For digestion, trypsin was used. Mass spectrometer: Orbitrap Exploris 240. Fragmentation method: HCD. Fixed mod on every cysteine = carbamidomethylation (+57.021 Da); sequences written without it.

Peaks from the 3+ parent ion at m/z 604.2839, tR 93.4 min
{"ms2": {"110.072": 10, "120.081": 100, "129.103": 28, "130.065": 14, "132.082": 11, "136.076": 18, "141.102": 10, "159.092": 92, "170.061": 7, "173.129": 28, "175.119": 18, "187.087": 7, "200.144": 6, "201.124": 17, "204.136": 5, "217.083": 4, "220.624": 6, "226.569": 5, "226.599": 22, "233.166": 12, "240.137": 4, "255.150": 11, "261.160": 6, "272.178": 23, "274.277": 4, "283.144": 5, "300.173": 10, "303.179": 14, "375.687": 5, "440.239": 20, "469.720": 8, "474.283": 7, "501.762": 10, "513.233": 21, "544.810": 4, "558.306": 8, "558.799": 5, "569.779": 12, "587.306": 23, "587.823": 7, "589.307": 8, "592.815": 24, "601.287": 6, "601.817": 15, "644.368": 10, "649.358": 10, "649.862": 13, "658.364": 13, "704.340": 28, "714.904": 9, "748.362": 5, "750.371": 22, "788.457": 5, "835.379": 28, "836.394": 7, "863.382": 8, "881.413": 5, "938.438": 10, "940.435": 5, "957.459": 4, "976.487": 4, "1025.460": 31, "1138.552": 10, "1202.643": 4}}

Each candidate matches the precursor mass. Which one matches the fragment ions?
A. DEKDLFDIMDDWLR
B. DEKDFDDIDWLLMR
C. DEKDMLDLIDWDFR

DEKDLFDIMDDWLR (A). Matched b and y ions by option: 9 for A, 2 for B and 2 for C.

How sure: high
Fragment assignments: y1 +R at 175.119, y3 +WL at 474.283, y4 +D at 589.307, y5 +D at 704.340, y6 +M at 835.379, b3++ +DEK at 187.087, b5 +DL at 601.287, b6 +F at 748.362, b7 +D at 863.382, a2 at 217.083, F immonium at 120.081, W immonium at 159.092
Likely co-fragmented peptide: KVFSAHFGQLSIIFLWLSGMYFHGAR/5 at m/z 603.32, with y3 at 303.179, y4 at 440.239, y5 at 587.306, y6 at 750.371, y7 at 881.413, y8 at 938.438, y9 at 1025.460, y10 at 1138.552